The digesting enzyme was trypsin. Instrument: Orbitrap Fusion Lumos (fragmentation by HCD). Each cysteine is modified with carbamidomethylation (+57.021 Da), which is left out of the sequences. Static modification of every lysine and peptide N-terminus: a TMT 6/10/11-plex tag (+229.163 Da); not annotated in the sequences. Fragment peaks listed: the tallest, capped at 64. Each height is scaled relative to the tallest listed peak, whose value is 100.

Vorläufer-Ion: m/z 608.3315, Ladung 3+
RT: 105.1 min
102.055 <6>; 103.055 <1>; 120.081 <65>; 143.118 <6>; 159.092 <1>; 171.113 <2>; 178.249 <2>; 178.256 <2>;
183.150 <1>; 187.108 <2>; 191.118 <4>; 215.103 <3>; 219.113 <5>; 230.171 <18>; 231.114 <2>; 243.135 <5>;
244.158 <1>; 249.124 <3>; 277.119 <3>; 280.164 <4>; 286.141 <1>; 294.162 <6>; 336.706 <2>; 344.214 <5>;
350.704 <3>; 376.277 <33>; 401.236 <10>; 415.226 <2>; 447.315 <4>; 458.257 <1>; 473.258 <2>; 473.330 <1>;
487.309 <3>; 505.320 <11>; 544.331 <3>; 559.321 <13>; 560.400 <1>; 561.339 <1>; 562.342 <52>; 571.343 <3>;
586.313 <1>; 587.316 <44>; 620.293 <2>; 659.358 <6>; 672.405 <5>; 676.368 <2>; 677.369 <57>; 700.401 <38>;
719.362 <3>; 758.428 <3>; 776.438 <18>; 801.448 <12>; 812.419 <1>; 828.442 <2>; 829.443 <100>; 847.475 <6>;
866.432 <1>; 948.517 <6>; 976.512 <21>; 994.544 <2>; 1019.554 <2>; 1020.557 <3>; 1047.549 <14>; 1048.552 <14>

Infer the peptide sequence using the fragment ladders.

Precursor neutral mass is 1821.973 Da (m/z 608.3315, charge state 3+).

y series read C-terminus first; origin at water plus a proton (19.018):
y1 376.277: +357.259 = K(+229.16)
y2 505.320: +129.043 = E
y3 562.342: +57.022 = G
y4 677.369: +115.027 = D
y5 776.438: +99.069 = V
y6 847.475: +71.037 = A
y7 994.544: +147.069 = F
Last y -> MH+ (whole peptide): 828.44 = a stretch of undetermined residues

b series, reading in from the N-terminus, initial value a proton (1.007):
b1 344.214: +343.207 = N with the terminal +229.16
b2 401.236: +57.022 = G
b3 587.316: +186.080 = W
b4 700.401: +113.085 = L/I
b5 829.443: +129.042 = E
b6 976.512: +147.069 = F
b7 1047.549: +71.037 = A

The assignment is NGWLEFAVDGEK, and calculation gives its mass as 1821.967 Da. The mass differences alone cannot distinguish L from I.

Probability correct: 0.99
Peak labels: [(102.06, "imm. E"), (120.08, "imm. F"), (143.12, "AV-CO internal"), (159.09, "imm. W"), (171.11, "AV internal"), (187.11, "VD-CO internal"), (191.12, "FA-CO internal"), (215.10, "VD internal"), (219.11, "FA internal"), (230.17, "whole tag"), (243.14, "LE internal"), (244.16, "y2-H2O 2+"), (249.12, "EF-CO internal"), (277.12, "EF internal"), (286.14, "AVD internal"), (344.21, "b1"), (376.28, "y1"), (401.24, "b2"), (487.31, "y2-H2O"), (505.32, "y2"), (544.33, "y3-H2O"), (559.32, "a3"), (562.34, "y3"), (587.32, "b3"), (659.36, "y4-H2O"), (672.41, "a4"), (677.37, "y4"), (700.40, "b4"), (758.43, "y5-H2O"), (776.44, "y5"), (801.45, "a5"), (812.42, "b5-NH3"), (829.44, "b5"), (847.48, "y6"), (948.52, "a6"), (976.51, "b6"), (994.54, "y7"), (1019.55, "a7"), (1020.56, "a7 isotope"), (1047.55, "b7"), (1048.55, "b7 isotope")]